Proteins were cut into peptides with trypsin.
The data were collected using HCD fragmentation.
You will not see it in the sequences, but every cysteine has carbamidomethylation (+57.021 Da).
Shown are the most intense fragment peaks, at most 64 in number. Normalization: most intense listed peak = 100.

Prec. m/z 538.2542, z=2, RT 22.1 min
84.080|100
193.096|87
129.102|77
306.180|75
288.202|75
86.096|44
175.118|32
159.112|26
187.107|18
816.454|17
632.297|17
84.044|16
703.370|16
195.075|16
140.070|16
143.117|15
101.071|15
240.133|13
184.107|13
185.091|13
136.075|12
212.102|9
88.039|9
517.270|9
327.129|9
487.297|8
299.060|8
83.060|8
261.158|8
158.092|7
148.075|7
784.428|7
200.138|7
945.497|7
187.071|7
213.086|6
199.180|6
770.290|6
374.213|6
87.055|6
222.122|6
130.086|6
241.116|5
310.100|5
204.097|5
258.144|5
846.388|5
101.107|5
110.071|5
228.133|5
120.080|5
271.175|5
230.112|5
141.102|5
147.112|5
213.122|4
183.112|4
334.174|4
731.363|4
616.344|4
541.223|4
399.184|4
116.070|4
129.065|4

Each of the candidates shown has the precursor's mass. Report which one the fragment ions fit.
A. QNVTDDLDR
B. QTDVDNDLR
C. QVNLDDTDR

Selected: B, QTDVDNDLR. For the b and y ions, the match counts are 1 for A, 7 for B and 2 for C.

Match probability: 0.99
Interpreted peaks:
y1: 175.118
y2: 288.202
y4: 517.270
y5: 632.297
y6: 731.363
y7: 846.388
b2: 230.112
y1-NH3: 158.092
y2-NH3: 271.175
b2-H2O: 212.102
b2-NH3: 213.086
b3-H2O: 327.129
b5-H2O: 541.223
b7-H2O: 770.290
a1: 101.071
imm. Q-NH3: 84.044
imm. L/I: 86.096
imm. N: 87.055
imm. D: 88.039